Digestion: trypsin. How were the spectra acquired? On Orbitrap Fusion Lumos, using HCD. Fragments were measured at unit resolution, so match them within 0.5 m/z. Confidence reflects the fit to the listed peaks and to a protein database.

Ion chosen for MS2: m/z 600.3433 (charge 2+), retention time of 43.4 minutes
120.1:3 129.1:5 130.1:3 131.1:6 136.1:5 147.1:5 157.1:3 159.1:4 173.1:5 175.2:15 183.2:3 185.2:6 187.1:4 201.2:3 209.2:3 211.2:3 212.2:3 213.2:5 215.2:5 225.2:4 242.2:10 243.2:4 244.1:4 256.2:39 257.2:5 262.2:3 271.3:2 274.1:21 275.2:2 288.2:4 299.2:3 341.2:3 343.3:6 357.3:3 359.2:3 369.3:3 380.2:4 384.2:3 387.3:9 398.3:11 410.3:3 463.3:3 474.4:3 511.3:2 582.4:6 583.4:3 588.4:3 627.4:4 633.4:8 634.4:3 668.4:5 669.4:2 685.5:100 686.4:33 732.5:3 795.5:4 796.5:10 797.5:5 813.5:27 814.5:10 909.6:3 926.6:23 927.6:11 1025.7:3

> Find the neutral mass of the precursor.
The calculation (m/z − 1.00728) × 2 returns 1198.672 Da.

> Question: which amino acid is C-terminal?
Arginine, written R.

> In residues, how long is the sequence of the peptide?
11 amino acid residues.

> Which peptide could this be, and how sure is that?
SSVLQPNSVLR
Conf.: firm
Alternative assignments: nothing close

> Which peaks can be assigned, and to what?
288.2: y2+ +LR
474.4: y4+ +SV
588.4: y5+ +N
685.5: y6+ +P
813.5: y7+ +Q
926.6: y8+ +L
274.1: b3+ +SSV
271.3: y2-NH3+
668.4: y6-NH3+
398.3: y7-H2O++
909.6: y8-NH3+
256.2: b3-H2O+
147.1: a2+
359.2: a4+
175.2: b2+ or y1+
387.3: y3+ or b4+
796.5: y7-NH3+ or b8-NH3+
669.4: y6-NH3+ iso1
686.4: y6+ iso1
814.5: y7+ iso1
927.6: y8+ iso1

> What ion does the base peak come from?
The ion y6+ accounts for m/z 685.5: the last 6 residues (PNSVLR), charge 1+.

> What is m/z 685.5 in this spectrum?
Ion: y6+. m/z: 685.5. Corresponds to the last 6 residues (PNSVLR), charge 1+.

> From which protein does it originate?
Chaperone protein DNAJ, putative (Tb09.211.3680, Q38DE1), residues 336 to 346.